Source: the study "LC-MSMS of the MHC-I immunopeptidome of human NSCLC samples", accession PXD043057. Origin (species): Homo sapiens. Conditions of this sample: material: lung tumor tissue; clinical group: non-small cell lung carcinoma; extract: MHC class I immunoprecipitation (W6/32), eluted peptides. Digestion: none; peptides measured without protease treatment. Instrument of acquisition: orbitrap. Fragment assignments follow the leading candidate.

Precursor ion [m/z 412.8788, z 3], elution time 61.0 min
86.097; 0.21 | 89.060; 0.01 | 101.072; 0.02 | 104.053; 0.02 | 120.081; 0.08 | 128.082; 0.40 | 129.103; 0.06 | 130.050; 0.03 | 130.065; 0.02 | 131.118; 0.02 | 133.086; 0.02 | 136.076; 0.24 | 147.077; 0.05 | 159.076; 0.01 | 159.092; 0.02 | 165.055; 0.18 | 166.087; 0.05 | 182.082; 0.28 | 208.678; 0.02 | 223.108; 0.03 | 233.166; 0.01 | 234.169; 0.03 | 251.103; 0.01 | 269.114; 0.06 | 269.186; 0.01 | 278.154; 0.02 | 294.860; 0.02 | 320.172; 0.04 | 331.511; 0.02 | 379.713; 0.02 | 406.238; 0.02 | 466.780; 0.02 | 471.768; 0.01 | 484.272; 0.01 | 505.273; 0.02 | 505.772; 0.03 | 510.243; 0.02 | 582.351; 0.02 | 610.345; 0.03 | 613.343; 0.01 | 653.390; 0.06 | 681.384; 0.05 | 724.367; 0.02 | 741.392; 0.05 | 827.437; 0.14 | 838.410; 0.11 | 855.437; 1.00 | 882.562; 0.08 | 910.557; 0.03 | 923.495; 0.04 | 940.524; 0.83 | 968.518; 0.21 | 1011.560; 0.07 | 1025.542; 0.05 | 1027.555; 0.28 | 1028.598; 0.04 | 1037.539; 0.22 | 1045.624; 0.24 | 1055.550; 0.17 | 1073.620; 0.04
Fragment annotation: 86.097 [immonium L/I] | 136.076 [immonium Y] | 159.092 [immonium W] | 182.082 [y1] | 251.103 [y2-H2O] | 269.114 [y2] | 724.367 [b6-NH3] | 741.392 [b6] | 827.437 [a7] | 838.410 [b7-NH3] | 855.437 [b7] | 940.524 [a8] | 968.518 [b8] | 1027.555 [a9] | 1037.539 [b9-H2O] | 1055.550 [b9]
Top candidate: RRNAWGNLSY
ID confidence: high
Other possibilities: none in contention
Modified residues: none | Chemical formula: C54H81N19O15 | Calculated monoisotopic mass: 1235.6160 Da | Precursor error: -1.1 ppm | Backbone bonds with an ion: 4 of 9